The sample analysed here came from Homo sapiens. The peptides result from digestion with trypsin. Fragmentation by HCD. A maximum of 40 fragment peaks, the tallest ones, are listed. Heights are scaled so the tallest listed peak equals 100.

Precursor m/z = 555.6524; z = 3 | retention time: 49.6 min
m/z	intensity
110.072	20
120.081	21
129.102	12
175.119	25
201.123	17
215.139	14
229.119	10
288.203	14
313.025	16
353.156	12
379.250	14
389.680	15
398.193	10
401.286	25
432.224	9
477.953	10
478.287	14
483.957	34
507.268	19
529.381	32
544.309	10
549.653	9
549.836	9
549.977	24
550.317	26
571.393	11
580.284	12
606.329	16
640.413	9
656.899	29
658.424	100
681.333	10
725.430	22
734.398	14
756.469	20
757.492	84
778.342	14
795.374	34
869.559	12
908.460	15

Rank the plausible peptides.
TNHTLNNLVEKLLR (prob. 99%)

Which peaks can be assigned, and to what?
175.119  y(1)
288.203  y(2)
401.286  y(3)
529.381  y(4)
658.424  y(5)
757.492  y(6)
379.250  y(6)++
549.836  y(9)++
656.899  y(11)++
725.430  y(12)++
483.957  y(12)+++
353.156  b(3)
681.333  b(6)
795.374  b(7)
398.193  b(7)++
908.460  b(8)
640.413  y(5)-H2O
778.342  b(7)-NH3
389.680  b(7)-NH3++
549.653  prec-H2O+++
549.977  prec-NH3+++
201.123  int(VE-CO)
215.139  int(TL)
229.119  int(VE)
110.072  imm. H